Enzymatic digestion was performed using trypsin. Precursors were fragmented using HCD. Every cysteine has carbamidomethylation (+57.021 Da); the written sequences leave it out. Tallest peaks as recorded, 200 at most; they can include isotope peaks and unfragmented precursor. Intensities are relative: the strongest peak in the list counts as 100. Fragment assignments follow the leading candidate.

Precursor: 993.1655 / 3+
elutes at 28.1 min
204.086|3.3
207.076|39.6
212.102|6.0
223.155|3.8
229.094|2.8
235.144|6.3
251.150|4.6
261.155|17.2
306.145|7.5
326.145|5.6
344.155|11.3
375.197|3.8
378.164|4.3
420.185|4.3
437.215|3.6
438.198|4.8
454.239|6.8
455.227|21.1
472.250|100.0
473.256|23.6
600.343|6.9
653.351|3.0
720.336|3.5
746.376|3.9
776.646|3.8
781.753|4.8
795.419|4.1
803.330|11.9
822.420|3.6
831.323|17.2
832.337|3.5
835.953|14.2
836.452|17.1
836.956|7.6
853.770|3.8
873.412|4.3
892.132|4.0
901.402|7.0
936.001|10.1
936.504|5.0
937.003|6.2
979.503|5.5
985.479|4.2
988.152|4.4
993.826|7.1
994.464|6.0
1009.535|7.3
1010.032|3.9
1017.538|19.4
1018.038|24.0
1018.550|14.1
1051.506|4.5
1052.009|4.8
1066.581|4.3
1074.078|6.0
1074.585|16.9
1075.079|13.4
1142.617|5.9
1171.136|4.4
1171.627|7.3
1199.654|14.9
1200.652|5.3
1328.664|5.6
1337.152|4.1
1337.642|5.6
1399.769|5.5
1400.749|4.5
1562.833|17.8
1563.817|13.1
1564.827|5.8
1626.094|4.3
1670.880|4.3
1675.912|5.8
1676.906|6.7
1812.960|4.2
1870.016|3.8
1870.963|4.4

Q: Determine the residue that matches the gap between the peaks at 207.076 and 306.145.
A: It works out to 99.069, which fits valine (V) (residue mass 99.068).

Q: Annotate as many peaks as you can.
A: 261.155 (y2); 375.197 (y3); 472.250 (y4); 600.343 (y5); 1670.880 (y14); 835.953 (y14²⁺); 936.001 (y16²⁺); 1017.538 (y17²⁺); 1074.078 (y18²⁺); 1142.617 (y19²⁺); 1171.136 (y20²⁺); 207.076 (b1); 306.145 (b2); 831.323 (b7); 1051.506 (b18²⁺); 454.239 (y4-H2O); 455.227 (y4-NH3); 746.376 (y6-NH3); 985.479 (b17-H2O²⁺); 803.330 (a7); 212.102 (internal PN); 223.155 (internal HL-CO); 229.094 (internal NN); 251.150 (internal HL); 326.145 (internal PNN); 437.215 (internal EGHL); 473.256 (y4 13C); 836.452 (y14²⁺ 13C); 836.956 (y14²⁺ 13C2); 936.504 (y16²⁺ 13C); 937.003 (y16²⁺ 13C2); 1018.038 (y17²⁺ 13C); 1052.009 (b18²⁺ 13C)

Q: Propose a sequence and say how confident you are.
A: [Carbamyl]-YVDSEGHLYTVPIREQGNIYKPNNK - very high

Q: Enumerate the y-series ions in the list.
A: y2, y3, y4, y5, y14, y16, y17, y18, y19 and y20.

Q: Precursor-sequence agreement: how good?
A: A theoretical m/z of 993.1649 puts the error at +0.6 ppm.

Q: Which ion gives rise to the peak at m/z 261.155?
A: Peak m/z 261.155 -> y2: the last 2 residues (NK), charge 1+.